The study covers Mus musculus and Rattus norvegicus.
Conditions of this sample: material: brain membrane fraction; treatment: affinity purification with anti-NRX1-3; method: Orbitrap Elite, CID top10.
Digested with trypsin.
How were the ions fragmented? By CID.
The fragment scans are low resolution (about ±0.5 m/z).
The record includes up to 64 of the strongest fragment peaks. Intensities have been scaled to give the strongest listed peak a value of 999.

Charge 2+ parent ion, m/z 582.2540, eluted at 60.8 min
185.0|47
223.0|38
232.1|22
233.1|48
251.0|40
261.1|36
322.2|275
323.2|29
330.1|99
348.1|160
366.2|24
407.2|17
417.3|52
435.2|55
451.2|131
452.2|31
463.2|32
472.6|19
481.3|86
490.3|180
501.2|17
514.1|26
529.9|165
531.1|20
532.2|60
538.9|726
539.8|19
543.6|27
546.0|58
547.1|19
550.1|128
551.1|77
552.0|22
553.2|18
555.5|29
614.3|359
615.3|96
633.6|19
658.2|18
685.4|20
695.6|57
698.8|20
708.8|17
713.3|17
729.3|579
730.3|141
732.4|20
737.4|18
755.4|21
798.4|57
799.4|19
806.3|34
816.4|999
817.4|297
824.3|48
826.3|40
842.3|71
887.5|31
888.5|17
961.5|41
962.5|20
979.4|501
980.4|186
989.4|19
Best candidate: SPYSDYEFR
Confidence: 99%
Could also be: none
Calculated mass: 1162.4931 Da
Precursor error: +0.3 ppm
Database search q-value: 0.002
Observed mass: 1162.493 Da
Ion assignments: b2 185.0, y2 322.2, b3-H2O 330.1, b3 348.1, b4-H2O 417.3, b4 435.2, y3 451.2, y3 13C 452.2, y7-H2O²⁺ 481.3, y7²⁺ 490.3, y8-H2O²⁺ 529.9, b5-H2O 532.2, y8²⁺ 538.9, b5 550.1, y4 614.3, y4 13C 615.3, y5 729.3, y5 13C 730.3, y6-H2O 798.4, y6 816.4, y6 13C 817.4, b7-H2O 824.3, b7 842.3, y7 979.4, y7 13C 980.4